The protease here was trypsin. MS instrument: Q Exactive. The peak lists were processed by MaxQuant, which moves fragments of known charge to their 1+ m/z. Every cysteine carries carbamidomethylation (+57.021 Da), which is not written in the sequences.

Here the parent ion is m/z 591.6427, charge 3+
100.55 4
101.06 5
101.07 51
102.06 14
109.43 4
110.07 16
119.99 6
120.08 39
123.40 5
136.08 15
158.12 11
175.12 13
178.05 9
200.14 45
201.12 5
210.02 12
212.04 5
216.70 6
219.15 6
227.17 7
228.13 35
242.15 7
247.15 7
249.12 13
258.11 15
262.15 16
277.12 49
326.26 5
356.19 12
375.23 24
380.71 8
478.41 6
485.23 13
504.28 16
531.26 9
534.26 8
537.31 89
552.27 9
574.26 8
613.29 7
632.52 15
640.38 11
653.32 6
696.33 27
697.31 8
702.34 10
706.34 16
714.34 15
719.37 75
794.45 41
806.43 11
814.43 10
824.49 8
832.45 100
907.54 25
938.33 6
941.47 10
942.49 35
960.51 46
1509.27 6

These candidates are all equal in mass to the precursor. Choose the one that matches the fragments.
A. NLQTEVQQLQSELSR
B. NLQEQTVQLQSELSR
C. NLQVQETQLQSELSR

B. The matched b and y ions number 10 for A, 13 for B and 10 for C.

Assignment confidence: confident, 99%
Fragment assignments:
m/z 101.07: Q immonium
m/z 102.06: E immonium
m/z 175.12: y1
m/z 200.14: a2
m/z 201.12: TV internal
m/z 228.13: b2
m/z 242.15: LQ internal
m/z 258.11: QE internal
m/z 262.15: y2
m/z 356.19: b3
m/z 375.23: y3
m/z 485.23: b4
m/z 504.28: y4
m/z 613.29: b5
m/z 696.33: b6-H2O
m/z 697.31: b6-NH3
m/z 702.34: y6-NH3
m/z 714.34: b6
m/z 719.37: y6
m/z 814.43: y7-H2O
m/z 832.45: y7
m/z 941.47: b8
m/z 942.49: y8-H2O
m/z 960.51: y8